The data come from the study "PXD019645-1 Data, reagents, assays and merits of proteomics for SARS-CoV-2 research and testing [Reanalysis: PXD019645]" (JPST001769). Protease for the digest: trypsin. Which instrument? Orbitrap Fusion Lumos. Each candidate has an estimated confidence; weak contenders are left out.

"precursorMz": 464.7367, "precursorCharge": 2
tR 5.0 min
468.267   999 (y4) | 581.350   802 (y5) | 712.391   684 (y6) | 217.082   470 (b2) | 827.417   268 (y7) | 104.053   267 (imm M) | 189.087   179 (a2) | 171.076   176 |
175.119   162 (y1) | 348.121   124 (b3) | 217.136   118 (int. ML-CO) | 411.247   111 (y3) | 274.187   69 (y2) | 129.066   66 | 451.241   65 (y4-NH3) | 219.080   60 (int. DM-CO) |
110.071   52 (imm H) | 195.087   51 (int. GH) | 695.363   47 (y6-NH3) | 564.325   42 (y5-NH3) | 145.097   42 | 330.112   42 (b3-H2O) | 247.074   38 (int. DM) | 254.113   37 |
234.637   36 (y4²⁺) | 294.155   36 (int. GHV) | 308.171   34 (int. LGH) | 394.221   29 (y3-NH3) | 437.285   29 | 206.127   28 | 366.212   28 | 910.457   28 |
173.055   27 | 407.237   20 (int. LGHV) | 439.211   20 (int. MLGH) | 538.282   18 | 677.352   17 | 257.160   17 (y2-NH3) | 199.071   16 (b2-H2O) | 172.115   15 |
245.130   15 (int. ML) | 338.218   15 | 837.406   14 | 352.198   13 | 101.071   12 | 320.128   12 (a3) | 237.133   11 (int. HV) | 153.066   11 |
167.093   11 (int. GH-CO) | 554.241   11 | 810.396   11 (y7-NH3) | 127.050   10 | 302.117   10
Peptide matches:
- TDMLGHVR	99%
Theoretical neutral mass: 927.4596 Da | Precursor error: -0.8 ppm | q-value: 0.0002 | Measured neutral mass: 927.459 Da | Order not fixed by the main ion series: none